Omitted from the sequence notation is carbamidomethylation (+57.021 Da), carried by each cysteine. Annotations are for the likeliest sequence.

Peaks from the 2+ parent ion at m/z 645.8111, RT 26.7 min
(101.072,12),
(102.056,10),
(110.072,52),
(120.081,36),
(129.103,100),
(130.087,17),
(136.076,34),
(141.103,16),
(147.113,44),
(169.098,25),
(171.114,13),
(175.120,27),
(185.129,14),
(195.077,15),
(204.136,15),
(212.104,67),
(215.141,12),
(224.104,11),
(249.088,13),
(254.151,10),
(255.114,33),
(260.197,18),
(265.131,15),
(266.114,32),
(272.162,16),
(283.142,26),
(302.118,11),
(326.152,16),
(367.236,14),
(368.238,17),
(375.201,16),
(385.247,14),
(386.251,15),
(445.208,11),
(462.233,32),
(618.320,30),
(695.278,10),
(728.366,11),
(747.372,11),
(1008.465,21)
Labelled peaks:
- y1-H2O, 129.103
- b2, 212.104
- y1, 147.113
- immonium F, 120.081
- b3-NH3, 266.114
- y5, 462.233
- y7, 618.320
- b3, 283.142
- internal-PA, 169.098
- y10, 1008.465
- y1-NH3, 130.087
- internal-PA-CO, 141.103
- y4, 375.201
- b2-NH3, 195.077
- b3-H2O, 265.131
- y2, 204.136
- y8, 747.372
- y5-NH3, 445.208
- immonium E, 102.056
Call: NPAFNEGVSGNGK
Estimated confidence: secure
Lower-ranked matches: none close
Modifications: none
Calculated monoisotopic mass: 1289.6000 Da
Share of listed intensity explained: 59%
Bond coverage: 8 of 12
Observed mass: 1289.608 Da

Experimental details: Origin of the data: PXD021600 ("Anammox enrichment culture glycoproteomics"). The study covers Candidatus Kuenenia stuttgartensis and Candidatus Brocadia sapporoensis. Sample details: material: enrichment culture biomass. Proteins were proteolysed with trypsin. Precursors were fragmented using HCD; instrument: Q Exactive.